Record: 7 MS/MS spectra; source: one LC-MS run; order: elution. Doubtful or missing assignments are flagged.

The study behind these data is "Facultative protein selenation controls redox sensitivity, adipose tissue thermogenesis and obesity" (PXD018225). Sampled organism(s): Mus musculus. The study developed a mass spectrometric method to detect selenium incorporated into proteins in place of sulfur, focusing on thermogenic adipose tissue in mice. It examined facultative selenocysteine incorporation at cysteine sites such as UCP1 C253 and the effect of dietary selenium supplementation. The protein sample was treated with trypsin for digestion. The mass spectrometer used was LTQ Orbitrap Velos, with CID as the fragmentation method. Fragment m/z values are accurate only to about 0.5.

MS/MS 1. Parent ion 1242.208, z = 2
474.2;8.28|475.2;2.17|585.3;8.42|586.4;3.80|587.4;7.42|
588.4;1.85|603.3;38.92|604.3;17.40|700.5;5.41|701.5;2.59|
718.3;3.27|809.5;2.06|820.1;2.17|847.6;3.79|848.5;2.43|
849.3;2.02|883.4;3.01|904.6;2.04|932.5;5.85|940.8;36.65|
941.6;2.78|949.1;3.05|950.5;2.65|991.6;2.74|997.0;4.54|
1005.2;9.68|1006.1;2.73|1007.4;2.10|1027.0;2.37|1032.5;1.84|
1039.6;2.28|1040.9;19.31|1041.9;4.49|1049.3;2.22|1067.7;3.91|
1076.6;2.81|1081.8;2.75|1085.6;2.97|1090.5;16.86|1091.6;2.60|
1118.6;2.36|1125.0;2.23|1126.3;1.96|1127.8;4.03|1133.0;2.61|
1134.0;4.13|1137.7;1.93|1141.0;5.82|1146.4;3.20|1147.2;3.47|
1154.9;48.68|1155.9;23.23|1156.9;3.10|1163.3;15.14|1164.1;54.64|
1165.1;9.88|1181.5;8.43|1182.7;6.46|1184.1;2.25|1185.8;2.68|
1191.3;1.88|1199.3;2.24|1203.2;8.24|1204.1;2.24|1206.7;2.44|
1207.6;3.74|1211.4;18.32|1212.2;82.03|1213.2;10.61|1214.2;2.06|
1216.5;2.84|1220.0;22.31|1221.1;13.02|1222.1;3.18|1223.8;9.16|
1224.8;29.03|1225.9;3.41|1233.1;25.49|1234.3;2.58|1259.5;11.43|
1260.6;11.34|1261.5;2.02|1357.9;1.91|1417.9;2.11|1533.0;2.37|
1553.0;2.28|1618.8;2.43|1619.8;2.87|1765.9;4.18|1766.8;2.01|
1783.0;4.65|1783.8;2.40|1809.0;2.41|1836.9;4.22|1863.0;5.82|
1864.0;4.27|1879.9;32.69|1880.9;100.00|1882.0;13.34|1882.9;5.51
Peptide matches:
1. (tmt)-K(tmt)LFGYRPLVTMDEAVER at M+1	firm, 99%
PTMs: a TMT 6/10/11-plex tag on the N-terminus and a TMT 6/10/11-plex tag on K1
Precursor neutral mass: 2482.401 Da (M+1 peak)
Matched peaks: 1154.9 -> b16^2+; 603.3 -> y5; 940.8 -> b12^2+; 1879.9 -> b12; 1040.9 -> b14^2+; 604.3 -> y5 isotope; 1259.5 -> y11; 1260.6 -> y11 isotope; 1005.2 -> b13^2+; 1223.8 -> b6; 585.3 -> y5-H2O; 474.2 -> y4; 587.4 -> b1; 932.5 -> y8-H2O; 1863.0 -> b12-NH3; 700.5 -> b2; 1783.0 -> y15; 1864.0 -> b12-NH3 isotope; 1765.9 -> y15-NH3; 1067.7 -> b5; 847.6 -> b3; 718.3 -> y6; 1619.8 -> y14-NH3 isotope; 950.5 -> y8; 701.5 -> b2 isotope; 1206.7 -> b6-NH3; 1618.8 -> y14-NH3; 848.5 -> b3 isotope; 1783.8 -> y15 isotope; 1533.0 -> b9; 1039.6 -> a5; 475.2 -> y4 isotope; 904.6 -> b4; 1766.8 -> y15-NH3 isotope; 588.4 -> b1 isotope; 1032.5 -> y9-NH3

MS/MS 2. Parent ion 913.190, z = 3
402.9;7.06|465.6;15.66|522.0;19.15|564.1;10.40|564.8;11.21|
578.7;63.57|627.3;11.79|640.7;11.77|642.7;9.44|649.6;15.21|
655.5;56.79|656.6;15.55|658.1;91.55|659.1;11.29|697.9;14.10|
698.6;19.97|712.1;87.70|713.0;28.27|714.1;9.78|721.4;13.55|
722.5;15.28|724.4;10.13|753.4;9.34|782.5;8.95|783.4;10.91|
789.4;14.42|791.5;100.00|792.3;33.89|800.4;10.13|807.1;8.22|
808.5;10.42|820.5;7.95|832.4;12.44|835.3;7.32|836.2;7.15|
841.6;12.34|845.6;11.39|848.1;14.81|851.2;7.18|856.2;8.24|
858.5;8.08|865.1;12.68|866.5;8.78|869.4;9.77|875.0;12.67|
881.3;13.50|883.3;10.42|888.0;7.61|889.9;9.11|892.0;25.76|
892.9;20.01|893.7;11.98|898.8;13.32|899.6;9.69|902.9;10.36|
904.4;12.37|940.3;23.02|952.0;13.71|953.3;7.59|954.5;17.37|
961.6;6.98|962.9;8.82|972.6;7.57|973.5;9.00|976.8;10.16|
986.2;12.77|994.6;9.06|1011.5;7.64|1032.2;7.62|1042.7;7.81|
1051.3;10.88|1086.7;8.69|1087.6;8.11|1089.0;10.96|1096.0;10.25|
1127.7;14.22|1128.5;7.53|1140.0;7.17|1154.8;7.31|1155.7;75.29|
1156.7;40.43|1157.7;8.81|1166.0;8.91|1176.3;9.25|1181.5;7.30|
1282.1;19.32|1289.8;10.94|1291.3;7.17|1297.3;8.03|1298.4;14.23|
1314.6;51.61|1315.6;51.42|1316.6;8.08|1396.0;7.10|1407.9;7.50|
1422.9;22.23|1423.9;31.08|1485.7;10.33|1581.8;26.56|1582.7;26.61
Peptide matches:
1. (tmt)-HRIPVPILPGLPMNNHGNYIVR at M+1	fair, 75%
2. (tmt)-HRIPVPILPGLPMN(deam)NHGNYIVR	speculative, 20%
3. (tmt)-HRIPVPILPGLPMNN(deam)HGNYIVR	speculative, 5%
Precursor neutral mass: 2736.548 Da (M+1 peak)
Matched peaks for the leading candidate: 791.5 -> y14^2+; 658.1 -> y11^2+; 712.1 -> b11^2+; 1155.7 -> b8; 578.7 -> b8^2+; 655.5 -> b10^2+; 1314.6 -> y11; 1315.6 -> y11 isotope; 1156.7 -> b8 isotope; 1582.7 -> y14 isotope; 1581.8 -> y14; 940.3 -> b15^2+; 1422.9 -> b11; 1282.1 -> b21^2+; 522.0 -> b7^2+; 954.5 -> y8-H2O; 848.1 -> y15^2+; 721.4 -> y6; 832.4 -> b5; 904.4 -> y16^2+; 627.3 -> b15^3+ or b9^2+; 1051.3 -> y19^2+; 883.3 -> b14^2+; 1086.7 -> y9; 858.5 -> y7; 1042.7 -> b7; 953.3 -> y17^2+; 972.6 -> y8

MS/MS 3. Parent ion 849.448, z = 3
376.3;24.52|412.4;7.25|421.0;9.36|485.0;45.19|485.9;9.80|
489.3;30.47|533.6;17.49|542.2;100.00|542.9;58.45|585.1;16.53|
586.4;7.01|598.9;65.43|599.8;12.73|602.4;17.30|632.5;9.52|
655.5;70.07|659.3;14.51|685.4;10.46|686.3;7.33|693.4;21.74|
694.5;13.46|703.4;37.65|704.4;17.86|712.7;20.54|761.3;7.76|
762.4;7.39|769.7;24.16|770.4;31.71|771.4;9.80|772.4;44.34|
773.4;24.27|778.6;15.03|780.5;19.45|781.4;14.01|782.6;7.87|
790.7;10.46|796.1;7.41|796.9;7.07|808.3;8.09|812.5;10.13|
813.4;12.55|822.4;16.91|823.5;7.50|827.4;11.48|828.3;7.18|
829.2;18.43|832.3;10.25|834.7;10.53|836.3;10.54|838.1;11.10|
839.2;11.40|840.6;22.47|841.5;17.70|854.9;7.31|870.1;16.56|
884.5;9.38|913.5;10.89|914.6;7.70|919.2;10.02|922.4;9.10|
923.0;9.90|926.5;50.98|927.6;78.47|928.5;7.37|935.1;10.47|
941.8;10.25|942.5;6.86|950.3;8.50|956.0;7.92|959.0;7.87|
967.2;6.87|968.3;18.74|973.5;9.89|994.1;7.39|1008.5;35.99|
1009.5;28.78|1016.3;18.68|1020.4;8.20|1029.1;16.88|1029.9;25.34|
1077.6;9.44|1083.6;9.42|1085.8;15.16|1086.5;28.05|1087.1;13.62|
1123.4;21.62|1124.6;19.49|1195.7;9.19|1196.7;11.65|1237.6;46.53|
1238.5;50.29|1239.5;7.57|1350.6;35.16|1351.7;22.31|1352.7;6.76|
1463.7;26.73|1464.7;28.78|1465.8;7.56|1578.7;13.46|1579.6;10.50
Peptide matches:
1. (tmt)-GAMITHQN(deam)IINDC(nem)SGFIK(tmt)	good, 85%
2. (tmt)-GAMITHQ(deam)NIINDC(nem)SGFIK(tmt)	speculative, 10%
PTMs: a TMT 6/10/11-plex tag on the N-terminus, deamidation on N8, N-ethylmaleimide on C13 and a TMT 6/10/11-plex tag on K18
Precursor neutral mass: 2545.322 Da
Matched peaks for the leading candidate: 542.2 -> b8^2+; 927.6 -> b14^2+; 655.5 -> b10^2+; 598.9 -> b9^2+; 1237.6 -> y8; 485.0 -> b7^2+; 703.4 -> b5; 1008.5 -> y6; 1350.6 -> y9; 489.3 -> y2; 1009.5 -> y6 isotope; 1464.7 -> y10 isotope; 1463.7 -> y10; 1029.9 -> b16^2+ or y15^2+; 376.3 -> y1; 840.6 -> b6; 1351.7 -> y9 isotope; 693.4 -> y4; 1123.4 -> y7; 712.7 -> b11^2+; 1124.6 -> y7 isotope; 780.5 -> y5; 968.3 -> b7; 704.4 -> b5 isotope; 602.4 -> b4; 822.4 -> b6-H2O; 1578.7 -> y11; 1196.7 -> b9; 1579.6 -> y11 isotope; 685.4 -> b5-H2O; 1083.6 -> b8; 421.0 -> b6^2+; 922.4 -> y13^2+; 956.0 -> b15^2+; 823.5 -> b6-H2O isotope

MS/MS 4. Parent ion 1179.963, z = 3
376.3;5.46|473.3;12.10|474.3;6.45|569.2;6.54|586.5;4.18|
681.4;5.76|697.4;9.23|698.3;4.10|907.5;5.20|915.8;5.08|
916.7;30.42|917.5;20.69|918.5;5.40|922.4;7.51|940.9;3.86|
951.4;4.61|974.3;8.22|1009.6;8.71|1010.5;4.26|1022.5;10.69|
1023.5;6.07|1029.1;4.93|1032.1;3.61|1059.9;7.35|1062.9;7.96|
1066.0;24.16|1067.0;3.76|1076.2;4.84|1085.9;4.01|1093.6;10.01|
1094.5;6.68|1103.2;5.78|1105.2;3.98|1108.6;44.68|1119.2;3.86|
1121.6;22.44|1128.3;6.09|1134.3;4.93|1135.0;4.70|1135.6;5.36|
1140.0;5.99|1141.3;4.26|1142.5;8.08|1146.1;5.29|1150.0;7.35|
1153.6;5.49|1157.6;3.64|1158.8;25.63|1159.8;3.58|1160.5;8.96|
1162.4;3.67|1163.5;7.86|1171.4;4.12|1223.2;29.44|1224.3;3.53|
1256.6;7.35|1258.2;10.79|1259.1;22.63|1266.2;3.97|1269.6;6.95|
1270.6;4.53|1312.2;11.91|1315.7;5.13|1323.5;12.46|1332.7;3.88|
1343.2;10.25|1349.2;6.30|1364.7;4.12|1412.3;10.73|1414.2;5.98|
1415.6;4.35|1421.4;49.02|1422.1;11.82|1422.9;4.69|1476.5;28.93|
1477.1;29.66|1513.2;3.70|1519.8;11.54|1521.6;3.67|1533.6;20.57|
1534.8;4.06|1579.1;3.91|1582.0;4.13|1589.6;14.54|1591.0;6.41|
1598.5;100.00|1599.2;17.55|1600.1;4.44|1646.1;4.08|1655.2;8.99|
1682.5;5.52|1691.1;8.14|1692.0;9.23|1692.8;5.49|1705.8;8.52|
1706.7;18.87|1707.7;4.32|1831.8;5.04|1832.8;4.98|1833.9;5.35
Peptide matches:
1. (tmt)-LPEQPVEAPSEIADSSMTRPQ(deam)ESLELPK(tmt)	tentative, 55%
2. (tmt)-LPEQ(deam)PVEAPSEIADSSMTRPQESLELPK(tmt)	speculative, 5%
3. another sequence or form	tentative, 40%
Precursor neutral mass: 3536.867 Da
Matched peaks for the leading candidate: 1598.5 -> y27^2+; 1421.4 -> y24^2+; 916.7 -> y14^2+; 1477.1 -> b25^2+; 1223.2 -> y20^2+; 1066.0 -> y27^3+; 1259.1 -> y21^2+; 1533.6 -> b26^2+; 1323.5 -> y22^2+; 473.3 -> y2; 1312.2 -> b22^2+; 1519.8 -> b12; 1412.3 -> b24^2+ or y24-H2O^2+; 1022.5 -> b7; 1093.6 -> b8; 697.4 -> b4 or y4-H2O; 1705.8 -> b14; 974.3 -> y15^2+; 1094.5 -> b8 isotope; 569.2 -> b3; 1591.0 -> b13; 1023.5 -> b7 isotope; 376.3 -> y1; 586.5 -> y3; 1582.0 -> b27^2+

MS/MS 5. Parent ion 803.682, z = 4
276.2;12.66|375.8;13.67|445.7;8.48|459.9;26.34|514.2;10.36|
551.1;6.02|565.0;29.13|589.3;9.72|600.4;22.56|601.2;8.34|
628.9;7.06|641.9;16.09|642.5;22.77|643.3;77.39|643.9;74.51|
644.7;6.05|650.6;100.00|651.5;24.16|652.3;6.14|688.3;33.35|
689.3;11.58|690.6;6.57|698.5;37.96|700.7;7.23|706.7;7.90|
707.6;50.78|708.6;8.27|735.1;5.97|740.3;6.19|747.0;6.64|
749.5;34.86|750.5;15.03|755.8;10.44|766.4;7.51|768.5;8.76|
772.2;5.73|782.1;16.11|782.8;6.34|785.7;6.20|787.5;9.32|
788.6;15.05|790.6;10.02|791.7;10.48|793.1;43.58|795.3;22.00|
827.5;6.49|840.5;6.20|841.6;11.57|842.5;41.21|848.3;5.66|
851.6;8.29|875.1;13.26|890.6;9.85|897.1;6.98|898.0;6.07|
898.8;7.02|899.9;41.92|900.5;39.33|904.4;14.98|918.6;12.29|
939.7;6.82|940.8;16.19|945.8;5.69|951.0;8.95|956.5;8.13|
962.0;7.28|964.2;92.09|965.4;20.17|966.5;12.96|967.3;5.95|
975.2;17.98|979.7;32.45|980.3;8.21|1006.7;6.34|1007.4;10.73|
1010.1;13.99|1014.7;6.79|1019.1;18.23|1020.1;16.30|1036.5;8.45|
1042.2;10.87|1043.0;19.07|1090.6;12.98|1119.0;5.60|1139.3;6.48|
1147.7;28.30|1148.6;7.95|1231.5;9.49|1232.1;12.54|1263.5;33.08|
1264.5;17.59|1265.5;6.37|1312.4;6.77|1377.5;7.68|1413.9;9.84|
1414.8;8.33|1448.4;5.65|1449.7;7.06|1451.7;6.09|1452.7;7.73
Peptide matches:
1. (tmt)-YK(tmt)PAPLATLPSTLDPAEYDVSPETR, carrying a sodium ion in place of a proton (+21.982 Da) at an undetermined site	good, 90%
Precursor neutral mass: 3210.699 Da
Matched peaks: 964.2 -> b14^2+; 643.3 -> y11^2+; 707.6 -> b9^2+; 899.9 -> y16^2+; 688.3 -> y6; 565.0 -> b6^2+; 1147.7 -> y21^2+; 459.9 -> b4^2+; 600.4 -> b7^2+; 1043.0 -> y19^2+; 940.8 -> y24^3+; 375.8 -> b2^2+; 276.2 -> y2; 1232.1 -> y23^2+; 918.6 -> b4; 689.3 -> y6 isotope; 1007.4 -> y18^2+; 1413.9 -> b9; 589.3 -> y5; 1414.8 -> b9 isotope; 851.6 -> y15^2+; 956.5 -> y17^2+; 700.7 -> y12^2+; 1312.4 -> b20^2+

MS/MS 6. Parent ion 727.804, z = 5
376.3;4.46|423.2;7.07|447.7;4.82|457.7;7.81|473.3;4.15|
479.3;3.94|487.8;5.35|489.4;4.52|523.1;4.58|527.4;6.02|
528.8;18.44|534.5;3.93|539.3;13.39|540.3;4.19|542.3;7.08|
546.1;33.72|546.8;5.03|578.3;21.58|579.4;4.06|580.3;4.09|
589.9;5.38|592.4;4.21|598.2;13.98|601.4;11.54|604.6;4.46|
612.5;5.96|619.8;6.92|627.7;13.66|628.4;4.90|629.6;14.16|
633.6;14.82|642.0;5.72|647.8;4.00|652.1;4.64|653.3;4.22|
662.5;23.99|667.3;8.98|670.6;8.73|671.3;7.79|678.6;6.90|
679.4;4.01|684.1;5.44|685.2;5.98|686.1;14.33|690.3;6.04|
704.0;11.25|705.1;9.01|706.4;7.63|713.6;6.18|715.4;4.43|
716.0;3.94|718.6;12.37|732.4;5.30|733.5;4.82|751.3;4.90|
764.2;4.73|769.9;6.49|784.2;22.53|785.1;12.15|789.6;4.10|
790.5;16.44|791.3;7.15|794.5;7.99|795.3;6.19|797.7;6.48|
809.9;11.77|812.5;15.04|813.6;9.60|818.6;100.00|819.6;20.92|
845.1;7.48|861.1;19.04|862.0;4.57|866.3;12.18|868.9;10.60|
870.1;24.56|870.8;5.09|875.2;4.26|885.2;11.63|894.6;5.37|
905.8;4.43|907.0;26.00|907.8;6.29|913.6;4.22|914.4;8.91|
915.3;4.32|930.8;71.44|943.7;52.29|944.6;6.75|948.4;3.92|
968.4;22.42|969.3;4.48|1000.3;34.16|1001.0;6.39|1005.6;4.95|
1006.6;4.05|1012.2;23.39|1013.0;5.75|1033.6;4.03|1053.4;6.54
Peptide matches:
1. (tmt)-GSVQMLADFGPHGVLFLPQK(tmt)PFFTDGTLR at M+1	firm, 99%
PTMs: a TMT 6/10/11-plex tag on the N-terminus and a TMT 6/10/11-plex tag on K20
Precursor neutral mass: 3633.984 Da (M+1 peak)
Matched peaks: 818.6 -> y12^2+; 930.8 -> y23^3+; 943.7 -> b16^2+; 1000.3 -> b17^2+; 907.0 -> y22^3+; 870.1 -> b15^2+; 662.5 -> y6; 1012.2 -> y25^3+; 968.4 -> y24^3+; 861.1 -> b15-H2O^2+ or b20^3+; 601.4 -> b4; 670.6 -> y15^3+; 1053.4 -> y9; 732.4 -> b5; 473.3 -> b3

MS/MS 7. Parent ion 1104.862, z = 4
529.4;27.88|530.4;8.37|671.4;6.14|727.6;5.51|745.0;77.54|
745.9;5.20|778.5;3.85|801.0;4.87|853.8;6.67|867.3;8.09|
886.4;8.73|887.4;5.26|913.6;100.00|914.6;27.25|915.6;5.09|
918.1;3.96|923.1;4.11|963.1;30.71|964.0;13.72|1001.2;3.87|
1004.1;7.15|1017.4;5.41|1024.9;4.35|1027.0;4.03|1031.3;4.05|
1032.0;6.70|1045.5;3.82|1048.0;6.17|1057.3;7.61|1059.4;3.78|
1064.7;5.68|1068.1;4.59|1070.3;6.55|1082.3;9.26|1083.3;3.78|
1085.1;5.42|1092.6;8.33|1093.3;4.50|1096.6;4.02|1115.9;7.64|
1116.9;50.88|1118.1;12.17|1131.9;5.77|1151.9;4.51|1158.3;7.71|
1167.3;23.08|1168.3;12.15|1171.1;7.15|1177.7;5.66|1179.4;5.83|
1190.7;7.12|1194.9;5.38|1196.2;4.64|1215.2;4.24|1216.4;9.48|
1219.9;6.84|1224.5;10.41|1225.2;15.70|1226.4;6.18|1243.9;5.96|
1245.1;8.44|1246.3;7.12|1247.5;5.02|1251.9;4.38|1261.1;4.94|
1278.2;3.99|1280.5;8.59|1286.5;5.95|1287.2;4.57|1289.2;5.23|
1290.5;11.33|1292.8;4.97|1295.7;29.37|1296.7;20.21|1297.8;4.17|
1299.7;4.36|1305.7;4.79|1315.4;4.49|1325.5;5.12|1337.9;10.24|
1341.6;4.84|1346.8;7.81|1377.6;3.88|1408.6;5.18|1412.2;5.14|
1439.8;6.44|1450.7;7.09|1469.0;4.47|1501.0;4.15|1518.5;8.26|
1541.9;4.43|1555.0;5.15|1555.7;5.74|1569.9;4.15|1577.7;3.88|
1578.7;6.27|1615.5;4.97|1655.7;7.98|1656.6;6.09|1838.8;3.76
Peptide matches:
1. (tmt)-VSIPPYPIAGGVDDLDEDTPPIVPQFPGTVAK(tmt)PAGSLAR at M+1	good, 90%
PTMs: a TMT 6/10/11-plex tag on the N-terminus and a TMT 6/10/11-plex tag on K32
Precursor neutral mass: 4415.419 Da (M+1 peak)
Matched peaks: 913.6 -> y16^2+; 745.0 -> y20^3+; 1116.9 -> y20^2+; 963.1 -> y17^2+; 1295.7 -> b23^2+; 529.4 -> b3; 1167.3 -> y21^2+; 1224.5 -> b10 or y22^2+; 1337.9 -> y24-H2O^2+ or y24-NH3^2+; 886.4 -> b6; 1280.5 -> y23-H2O^2+ or y23-NH3^2+; 530.4 -> b3 isotope; 1092.6 -> b19^2+; 1518.5 -> y27^2+; 1346.8 -> y24^2+; 671.4 -> y7; 887.4 -> b6 isotope; 1289.2 -> y23^2+; 1068.1 -> y19^2+; 1299.7 -> y11; 1096.6 -> b8; 1838.8 -> b16